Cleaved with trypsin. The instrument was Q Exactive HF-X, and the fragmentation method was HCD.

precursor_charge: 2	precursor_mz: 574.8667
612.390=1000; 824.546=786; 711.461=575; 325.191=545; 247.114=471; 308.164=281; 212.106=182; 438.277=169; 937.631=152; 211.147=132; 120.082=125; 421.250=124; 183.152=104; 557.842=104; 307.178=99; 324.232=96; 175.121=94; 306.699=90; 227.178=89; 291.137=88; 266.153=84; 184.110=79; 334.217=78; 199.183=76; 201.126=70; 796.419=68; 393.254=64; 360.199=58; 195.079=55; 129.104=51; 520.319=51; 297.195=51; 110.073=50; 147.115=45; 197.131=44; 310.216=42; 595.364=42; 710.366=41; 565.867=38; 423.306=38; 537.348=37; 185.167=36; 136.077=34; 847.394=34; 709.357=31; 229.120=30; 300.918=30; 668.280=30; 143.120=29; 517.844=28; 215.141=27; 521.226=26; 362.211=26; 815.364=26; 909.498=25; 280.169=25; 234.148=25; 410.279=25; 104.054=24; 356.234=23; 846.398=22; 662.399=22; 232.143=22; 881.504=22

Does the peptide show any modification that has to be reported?
No, none to report.

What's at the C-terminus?
That is arginine (R).

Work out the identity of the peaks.
175.121 (y1), 183.152 (int. PI-CO), 184.110 (a2), 195.079 (b2-NH3), 197.131 (int. VP), 199.183 (int. II-CO), 211.147 (int. PI), 212.106 (b2), 227.178 (int. II), 297.195 (a3), 306.699 (y5++), 307.178 (b3-H2O), 308.164 (b3-NH3), 310.216 (int. IVP), 324.232 (int. PII), 325.191 (b3), 356.234 (y6++), 410.279 (a4), 421.250 (b4-NH3), 438.277 (b4), 517.844 (y9++), 520.319 (b5-NH3), 537.348 (b5), 565.867 (parent-H2O++), 595.364 (y5-NH3), 612.390 (y5), 711.461 (y6), 824.546 (y7), 937.631 (y8)

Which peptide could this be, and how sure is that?
NPIIVPILNR (99%)

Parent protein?
RNA pseudouridylate synthase (KII88_00110, A0AB35FWI0, Leuconostoc gelidum), residues 158 to 167.

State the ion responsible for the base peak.
Identity of m/z 612.390: y5 - the last 5 residues (PILNR), charge 1+.